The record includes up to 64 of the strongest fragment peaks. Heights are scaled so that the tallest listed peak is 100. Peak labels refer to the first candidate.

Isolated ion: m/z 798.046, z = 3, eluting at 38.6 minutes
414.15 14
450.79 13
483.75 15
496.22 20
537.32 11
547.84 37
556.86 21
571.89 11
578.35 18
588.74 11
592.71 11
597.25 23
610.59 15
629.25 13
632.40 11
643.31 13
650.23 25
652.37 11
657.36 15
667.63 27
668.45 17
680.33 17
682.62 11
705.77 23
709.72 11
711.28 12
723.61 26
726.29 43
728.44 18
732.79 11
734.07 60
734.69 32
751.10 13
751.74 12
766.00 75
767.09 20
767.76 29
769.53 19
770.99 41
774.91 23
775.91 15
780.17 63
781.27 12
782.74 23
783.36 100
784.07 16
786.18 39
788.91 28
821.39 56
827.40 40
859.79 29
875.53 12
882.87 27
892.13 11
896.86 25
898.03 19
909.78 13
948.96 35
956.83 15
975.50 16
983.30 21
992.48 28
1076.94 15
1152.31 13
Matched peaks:
mz,ion
496.22,y4
597.25,y5
726.29,y6
827.40,y7
547.84,y10²⁺
770.99,y15²⁺
821.39,y16²⁺
652.37,b7
592.71,b12²⁺
734.07,b16²⁺
783.36,b17²⁺
948.96,b20²⁺
992.48,b21²⁺
Best hit: FGYGGVAVTNAM[Oxidation]GGPAVTETSYAR (high)
Modified residues: oxidation on M12; Matched intensity: 33%; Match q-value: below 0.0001; Order taken from the database: F1-A7, N10-M12, P15-A16, Y22-R24

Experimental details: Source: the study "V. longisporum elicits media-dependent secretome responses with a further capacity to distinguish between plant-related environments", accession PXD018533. Sample organism: Verticillium longisporum. Conditions of this sample: strain: Vl43; material: culture supernatant (exoproteome); medium: simulated xylem medium; time: 4 days in test medium after 4 days pre-culture. The enzyme used for digestion was trypsin. The instrument in this experiment was LTQ Orbitrap Velos; ions were fragmented by CID. Fragment tolerance: 0.5 m/z.